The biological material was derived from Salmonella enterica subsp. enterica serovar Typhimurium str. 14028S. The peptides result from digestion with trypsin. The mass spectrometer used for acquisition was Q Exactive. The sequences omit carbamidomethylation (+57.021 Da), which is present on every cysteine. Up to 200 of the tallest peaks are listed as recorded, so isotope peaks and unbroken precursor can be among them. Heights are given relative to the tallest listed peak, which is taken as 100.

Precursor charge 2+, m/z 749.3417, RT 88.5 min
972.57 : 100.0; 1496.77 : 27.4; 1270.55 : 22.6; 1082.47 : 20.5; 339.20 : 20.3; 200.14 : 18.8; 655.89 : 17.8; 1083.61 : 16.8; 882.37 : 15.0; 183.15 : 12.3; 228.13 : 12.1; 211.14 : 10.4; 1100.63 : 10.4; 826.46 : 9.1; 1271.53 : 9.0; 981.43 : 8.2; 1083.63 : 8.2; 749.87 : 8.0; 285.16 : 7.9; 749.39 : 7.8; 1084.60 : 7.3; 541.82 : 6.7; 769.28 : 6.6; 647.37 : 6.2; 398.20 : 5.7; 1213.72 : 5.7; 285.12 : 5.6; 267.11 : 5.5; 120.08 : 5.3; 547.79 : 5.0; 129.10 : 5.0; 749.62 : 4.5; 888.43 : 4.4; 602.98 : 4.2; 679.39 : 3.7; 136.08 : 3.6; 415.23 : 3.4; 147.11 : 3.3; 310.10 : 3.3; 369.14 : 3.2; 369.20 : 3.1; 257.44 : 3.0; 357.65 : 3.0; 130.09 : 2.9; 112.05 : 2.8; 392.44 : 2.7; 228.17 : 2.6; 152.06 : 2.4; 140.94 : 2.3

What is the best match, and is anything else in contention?
NLGMTVICDESMK
Confidence in the match: 99%

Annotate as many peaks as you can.
y1: 147.11
y6: 769.28
y7: 882.37
y8: 981.43
y9: 1082.47
y11: 1270.55
b2: 228.13
b3: 285.16
y1-18: 129.10
y1-17: 130.09
a2: 200.14

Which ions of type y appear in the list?
y1, y6, y7, y8, y9 and y11.